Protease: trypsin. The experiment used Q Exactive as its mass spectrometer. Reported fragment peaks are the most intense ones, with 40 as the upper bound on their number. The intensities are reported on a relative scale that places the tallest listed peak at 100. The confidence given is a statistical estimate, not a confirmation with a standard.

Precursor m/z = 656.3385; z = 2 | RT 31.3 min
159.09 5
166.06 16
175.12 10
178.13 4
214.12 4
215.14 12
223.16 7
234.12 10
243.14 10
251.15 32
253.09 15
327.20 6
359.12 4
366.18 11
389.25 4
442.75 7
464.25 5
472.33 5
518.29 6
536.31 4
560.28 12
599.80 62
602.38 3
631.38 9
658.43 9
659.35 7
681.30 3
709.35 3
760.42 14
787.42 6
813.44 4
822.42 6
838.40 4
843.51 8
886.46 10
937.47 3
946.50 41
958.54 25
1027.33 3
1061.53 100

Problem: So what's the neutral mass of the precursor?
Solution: Neutral mass: 1310.662 Da; formula: (m/z − 1.00728) × 2.

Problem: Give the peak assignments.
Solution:
- 175.12: y1
- 389.25: y3
- 518.29: y4
- 631.38: y5
- 760.42: y6
- 946.50: y7
- 1061.53: y8
- 599.80: y9^2
- 251.15: b2
- 366.18: b3
- 681.30: b5
- 560.28: b9-18^2
- 223.16: a2
- 215.14: internal TL
- 243.14: internal EI
- 253.09: internal HD
- 159.09: Imm-W

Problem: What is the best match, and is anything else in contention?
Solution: IHDWEIETLR, probability 99%

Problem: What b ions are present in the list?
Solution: b2, b3 and b5.

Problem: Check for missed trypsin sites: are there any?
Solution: Zero.

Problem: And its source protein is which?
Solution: TIP41-like protein (TIP41L, Q8VXY4), residues 27 to 36; the same sequence is also encoded elsewhere (other genes: 2).